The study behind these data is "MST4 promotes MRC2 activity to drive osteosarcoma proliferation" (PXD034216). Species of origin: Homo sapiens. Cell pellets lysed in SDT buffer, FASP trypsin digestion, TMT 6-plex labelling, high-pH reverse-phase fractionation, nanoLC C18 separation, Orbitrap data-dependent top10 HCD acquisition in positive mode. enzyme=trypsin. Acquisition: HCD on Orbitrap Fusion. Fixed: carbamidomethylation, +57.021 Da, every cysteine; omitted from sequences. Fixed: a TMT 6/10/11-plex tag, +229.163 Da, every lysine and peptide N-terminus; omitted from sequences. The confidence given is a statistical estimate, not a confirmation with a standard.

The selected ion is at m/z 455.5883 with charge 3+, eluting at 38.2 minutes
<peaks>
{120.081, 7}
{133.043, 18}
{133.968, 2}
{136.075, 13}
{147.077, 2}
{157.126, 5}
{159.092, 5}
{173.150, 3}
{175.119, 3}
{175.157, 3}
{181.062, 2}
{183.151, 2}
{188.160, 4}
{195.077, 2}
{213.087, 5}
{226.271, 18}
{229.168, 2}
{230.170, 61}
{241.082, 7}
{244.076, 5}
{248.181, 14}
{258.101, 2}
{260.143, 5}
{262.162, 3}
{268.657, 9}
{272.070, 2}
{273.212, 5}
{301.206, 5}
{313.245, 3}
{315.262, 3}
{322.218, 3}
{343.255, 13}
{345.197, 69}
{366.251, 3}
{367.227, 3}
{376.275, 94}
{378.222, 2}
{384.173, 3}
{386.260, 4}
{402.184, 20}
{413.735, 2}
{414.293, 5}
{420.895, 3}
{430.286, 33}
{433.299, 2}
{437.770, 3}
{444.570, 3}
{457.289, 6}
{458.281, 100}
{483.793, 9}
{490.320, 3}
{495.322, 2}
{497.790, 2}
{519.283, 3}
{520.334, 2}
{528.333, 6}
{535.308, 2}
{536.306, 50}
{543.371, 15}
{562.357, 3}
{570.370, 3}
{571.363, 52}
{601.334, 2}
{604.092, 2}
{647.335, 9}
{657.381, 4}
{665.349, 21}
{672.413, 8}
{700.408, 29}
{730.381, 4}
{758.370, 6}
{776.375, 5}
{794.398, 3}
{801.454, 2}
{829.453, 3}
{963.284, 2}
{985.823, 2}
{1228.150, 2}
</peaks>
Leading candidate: DLLEECK
Match confidence: 0.99
Other candidates: none
Chemical formula: C53[13C]8H103N11[15N]2O19S
Calculated monoisotopic mass: 1363.7423 Da
Share of listed intensity explained: 70%
Backbone bonds with an ion: 6 of 6
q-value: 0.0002
Taxon: Homo sapiens
Measured neutral mass: 1363.743 Da
Annotation:
* 133.043 = C(cam) immonium
* 230.170 = intact tag
* 260.143 = y2-NH3++
* 268.657 = y2++
* 345.197 = b1+
* 376.275 = y1+
* 430.286 = a2+
* 458.281 = b2+
* 519.283 = y2-NH3+
* 536.306 = y2+
* 543.371 = a3+
* 571.363 = b3+
* 647.335 = y3-H2O+
* 665.349 = y3+
* 672.413 = a4+
* 700.408 = b4+
* 776.375 = y4-H2O+
* 794.398 = y4+
* 801.454 = a5+
* 829.453 = b5+